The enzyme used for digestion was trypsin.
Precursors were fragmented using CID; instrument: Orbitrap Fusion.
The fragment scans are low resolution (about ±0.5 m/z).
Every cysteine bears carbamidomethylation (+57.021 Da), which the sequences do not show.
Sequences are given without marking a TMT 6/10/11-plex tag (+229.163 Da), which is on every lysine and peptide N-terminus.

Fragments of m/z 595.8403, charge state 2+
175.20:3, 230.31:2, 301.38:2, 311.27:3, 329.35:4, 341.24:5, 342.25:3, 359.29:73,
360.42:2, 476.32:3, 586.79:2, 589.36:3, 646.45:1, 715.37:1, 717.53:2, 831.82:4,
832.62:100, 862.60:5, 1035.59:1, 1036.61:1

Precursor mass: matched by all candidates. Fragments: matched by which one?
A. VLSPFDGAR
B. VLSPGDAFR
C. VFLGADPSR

C (VFLGADPSR).

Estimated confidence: 99%
Ions assigned: 175.20: y1+; 359.29: y3+; 862.60: y8+; 329.35: b1+; 476.32: b2+; 589.36: b3+; 646.45: b4+; 717.53: b5+; 832.62: b6+; 341.24: y3-H2O+; 301.38: a1+; 360.42: y3+ isotope